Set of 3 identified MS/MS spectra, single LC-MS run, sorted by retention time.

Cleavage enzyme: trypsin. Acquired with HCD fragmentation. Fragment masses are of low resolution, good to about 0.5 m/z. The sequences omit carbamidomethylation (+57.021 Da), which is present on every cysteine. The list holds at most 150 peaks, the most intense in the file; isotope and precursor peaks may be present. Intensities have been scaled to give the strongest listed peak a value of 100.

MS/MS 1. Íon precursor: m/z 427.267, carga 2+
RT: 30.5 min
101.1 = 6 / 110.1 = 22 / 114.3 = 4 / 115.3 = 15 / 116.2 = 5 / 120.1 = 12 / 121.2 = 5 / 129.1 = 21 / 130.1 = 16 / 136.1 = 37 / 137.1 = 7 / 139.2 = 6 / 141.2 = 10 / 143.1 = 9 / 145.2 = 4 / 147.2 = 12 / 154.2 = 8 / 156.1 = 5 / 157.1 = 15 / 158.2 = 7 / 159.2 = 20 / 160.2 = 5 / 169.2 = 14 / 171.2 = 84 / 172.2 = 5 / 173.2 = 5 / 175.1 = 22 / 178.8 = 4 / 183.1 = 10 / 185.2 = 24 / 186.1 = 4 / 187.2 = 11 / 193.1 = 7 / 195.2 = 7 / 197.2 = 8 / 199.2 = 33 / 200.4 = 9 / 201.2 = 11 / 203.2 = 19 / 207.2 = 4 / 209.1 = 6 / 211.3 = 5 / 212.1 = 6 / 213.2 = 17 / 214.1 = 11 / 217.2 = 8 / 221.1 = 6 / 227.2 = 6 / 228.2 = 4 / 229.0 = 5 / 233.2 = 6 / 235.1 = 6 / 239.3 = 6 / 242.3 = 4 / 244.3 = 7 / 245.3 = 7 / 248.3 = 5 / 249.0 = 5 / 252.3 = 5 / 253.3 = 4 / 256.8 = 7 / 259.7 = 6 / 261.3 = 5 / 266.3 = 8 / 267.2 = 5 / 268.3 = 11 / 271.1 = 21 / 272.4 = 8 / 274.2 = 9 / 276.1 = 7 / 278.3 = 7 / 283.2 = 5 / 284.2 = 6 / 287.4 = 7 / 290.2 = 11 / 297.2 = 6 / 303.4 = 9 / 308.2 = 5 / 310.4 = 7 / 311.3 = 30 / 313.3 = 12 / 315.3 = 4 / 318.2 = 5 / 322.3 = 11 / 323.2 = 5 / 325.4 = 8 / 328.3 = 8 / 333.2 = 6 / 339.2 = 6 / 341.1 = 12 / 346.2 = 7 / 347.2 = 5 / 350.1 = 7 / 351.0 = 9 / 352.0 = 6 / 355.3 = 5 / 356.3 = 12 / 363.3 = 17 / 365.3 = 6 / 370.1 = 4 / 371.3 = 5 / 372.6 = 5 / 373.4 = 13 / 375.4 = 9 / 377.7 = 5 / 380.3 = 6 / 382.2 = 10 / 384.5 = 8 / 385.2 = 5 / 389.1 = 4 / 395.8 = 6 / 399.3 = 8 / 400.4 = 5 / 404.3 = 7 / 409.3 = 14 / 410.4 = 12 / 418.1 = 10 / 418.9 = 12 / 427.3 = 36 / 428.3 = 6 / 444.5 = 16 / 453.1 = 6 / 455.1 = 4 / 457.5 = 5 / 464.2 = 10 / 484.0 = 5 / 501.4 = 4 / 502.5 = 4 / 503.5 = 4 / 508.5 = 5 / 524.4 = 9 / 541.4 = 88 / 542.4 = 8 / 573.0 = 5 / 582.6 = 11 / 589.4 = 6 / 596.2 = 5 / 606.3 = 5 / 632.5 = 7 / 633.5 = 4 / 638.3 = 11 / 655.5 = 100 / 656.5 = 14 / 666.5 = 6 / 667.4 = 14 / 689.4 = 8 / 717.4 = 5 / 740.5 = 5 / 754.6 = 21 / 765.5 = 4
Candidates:
1. VVNPAVVR - high
Modified residues: none
Backbone bonds with an ion: 7 of 7
Residues whose order the peaks leave open: none
Peak assignments: 175.1 [y1]; 274.2 [y2]; 373.4 [y3]; 444.5 [y4]; 541.4 [y5]; 655.5 [y6]; 328.3 [y6 2+]; 754.6 [y7]; 199.2 [b2]; 313.3 [b3]; 356.3 [y3-NH3]; 524.4 [y5-NH3]; 171.2 [a2]; 542.4 [y5 iso1]; 656.5 [y6 iso1]

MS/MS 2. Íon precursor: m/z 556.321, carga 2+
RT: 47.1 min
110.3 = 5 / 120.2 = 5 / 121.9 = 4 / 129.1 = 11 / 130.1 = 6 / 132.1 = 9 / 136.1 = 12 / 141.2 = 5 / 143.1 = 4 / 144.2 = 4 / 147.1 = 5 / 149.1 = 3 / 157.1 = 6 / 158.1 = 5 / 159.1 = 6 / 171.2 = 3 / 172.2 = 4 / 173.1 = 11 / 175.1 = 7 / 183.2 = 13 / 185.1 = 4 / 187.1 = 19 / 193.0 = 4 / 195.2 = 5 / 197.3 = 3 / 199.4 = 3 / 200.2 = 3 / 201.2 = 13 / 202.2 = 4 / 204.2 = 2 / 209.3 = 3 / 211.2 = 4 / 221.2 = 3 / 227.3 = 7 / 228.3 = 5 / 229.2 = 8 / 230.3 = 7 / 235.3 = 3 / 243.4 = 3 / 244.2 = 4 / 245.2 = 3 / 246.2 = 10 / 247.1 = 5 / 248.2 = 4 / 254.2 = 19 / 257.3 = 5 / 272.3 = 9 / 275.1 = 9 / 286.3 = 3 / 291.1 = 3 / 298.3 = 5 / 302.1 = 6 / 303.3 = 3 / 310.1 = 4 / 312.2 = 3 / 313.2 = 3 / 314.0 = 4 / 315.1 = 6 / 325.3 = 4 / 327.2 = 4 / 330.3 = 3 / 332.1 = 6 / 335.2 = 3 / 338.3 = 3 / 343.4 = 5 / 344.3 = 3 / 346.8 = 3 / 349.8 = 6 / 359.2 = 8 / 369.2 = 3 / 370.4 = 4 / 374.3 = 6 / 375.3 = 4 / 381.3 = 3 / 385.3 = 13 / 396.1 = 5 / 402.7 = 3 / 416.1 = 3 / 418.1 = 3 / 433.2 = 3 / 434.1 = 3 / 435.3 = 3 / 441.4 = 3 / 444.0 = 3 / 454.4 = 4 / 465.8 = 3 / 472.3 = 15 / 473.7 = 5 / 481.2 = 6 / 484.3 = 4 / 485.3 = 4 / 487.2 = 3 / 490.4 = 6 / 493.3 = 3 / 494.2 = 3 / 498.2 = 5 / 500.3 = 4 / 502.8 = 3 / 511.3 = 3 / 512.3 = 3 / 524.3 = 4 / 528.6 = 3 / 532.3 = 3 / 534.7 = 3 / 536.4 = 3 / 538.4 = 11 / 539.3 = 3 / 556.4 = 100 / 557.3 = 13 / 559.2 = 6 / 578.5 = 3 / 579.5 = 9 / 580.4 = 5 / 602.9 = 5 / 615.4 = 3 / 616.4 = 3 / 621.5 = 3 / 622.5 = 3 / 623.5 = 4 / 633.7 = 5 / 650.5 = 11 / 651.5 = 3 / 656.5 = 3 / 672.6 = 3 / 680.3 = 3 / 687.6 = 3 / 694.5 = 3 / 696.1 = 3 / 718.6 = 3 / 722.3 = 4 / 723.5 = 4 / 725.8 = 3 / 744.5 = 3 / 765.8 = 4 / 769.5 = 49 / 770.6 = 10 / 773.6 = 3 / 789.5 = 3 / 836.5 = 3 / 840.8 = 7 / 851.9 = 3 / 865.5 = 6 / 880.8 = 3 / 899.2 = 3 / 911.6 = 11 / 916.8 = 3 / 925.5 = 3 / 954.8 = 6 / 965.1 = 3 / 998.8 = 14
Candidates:
1. ISAAPLSPEVK - high
Modified residues: none
Backbone bonds with an ion: 8 of 10
Residues whose order the peaks leave open: I1-S2, P5-L6
Peak assignments: 147.1 [y1]; 246.2 [y2]; 375.3 [y3]; 472.3 [y4]; 559.2 [y5]; 769.5 [y7]; 385.3 [y7 2+]; 911.6 [y9]; 201.2 [b2]; 272.3 [b3]; 343.4 [b4]; 129.1 [y1-H2O]; 229.2 [y2-NH3]; 454.4 [y4-H2O]; 183.2 [b2-H2O]; 254.2 [b3-H2O]; 325.3 [b4-H2O]; 173.1 [a2]; 244.2 [a3]; 770.6 [y7 iso1]

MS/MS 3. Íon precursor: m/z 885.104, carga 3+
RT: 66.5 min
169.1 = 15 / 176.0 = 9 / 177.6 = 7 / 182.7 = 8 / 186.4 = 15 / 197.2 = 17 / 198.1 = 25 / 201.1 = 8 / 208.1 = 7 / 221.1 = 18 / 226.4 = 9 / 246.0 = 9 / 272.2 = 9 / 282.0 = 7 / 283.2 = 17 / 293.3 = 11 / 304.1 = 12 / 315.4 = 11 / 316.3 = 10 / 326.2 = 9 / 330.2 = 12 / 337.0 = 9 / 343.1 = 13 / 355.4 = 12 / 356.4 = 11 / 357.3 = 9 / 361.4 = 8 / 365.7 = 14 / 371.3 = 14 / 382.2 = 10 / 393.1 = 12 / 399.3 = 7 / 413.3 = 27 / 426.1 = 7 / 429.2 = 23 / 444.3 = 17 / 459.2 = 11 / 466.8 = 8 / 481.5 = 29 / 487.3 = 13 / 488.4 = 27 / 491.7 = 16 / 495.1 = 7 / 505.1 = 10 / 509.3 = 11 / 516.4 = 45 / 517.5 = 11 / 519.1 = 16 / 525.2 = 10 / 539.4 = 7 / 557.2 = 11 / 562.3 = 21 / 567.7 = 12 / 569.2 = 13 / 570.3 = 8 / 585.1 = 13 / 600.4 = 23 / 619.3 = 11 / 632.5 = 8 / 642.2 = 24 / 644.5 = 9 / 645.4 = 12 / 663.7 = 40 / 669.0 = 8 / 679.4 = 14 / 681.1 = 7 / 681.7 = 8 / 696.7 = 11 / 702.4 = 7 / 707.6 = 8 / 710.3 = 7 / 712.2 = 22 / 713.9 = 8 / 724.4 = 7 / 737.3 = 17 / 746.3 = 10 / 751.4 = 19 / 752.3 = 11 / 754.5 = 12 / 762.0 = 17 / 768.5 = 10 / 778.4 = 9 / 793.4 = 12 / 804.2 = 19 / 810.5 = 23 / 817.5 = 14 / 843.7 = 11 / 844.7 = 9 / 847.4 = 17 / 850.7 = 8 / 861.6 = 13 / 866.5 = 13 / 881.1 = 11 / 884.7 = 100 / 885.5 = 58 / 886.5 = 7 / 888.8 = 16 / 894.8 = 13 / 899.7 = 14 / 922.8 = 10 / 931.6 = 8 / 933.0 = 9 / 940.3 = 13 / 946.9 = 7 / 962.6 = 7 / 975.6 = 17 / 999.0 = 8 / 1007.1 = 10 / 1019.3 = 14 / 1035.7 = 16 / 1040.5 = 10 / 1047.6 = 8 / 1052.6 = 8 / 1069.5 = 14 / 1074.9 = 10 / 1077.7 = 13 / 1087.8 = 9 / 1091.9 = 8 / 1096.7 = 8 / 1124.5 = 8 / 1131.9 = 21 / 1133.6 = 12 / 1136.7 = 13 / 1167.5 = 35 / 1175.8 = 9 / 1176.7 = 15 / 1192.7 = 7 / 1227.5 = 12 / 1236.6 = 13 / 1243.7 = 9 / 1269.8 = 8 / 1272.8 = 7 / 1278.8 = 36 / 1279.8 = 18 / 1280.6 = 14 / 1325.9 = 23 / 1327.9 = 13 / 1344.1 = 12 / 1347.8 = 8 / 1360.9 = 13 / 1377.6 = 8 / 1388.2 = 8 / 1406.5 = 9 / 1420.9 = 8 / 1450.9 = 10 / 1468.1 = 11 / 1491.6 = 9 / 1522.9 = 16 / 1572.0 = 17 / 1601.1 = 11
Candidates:
1. TVIHPDQVAAANSAFGVSDEQAQAAR - fairly high
Modified residues: none
Backbone bonds with an ion: 8 of 25
Residues whose order the peaks leave open: T1-V2, I3-H4, P5-A9, A10-A14, G16-V17, S18-E20, A22-R26
Peak assignments: 516.4 [y5]; 644.5 [y6]; 975.6 [y9]; 488.4 [y9 2+]; 1131.9 [y11]; 1278.8 [y12]; 847.4 [y17 2+]; 1227.5 [y24 2+]; 226.4 [b4 2+]; 481.5 [b9 2+]; 1522.9 [b15]; 762.0 [b15 2+]; 1069.5 [b21 2+]; 517.5 [y5 iso1]; 1279.8 [y12 iso1]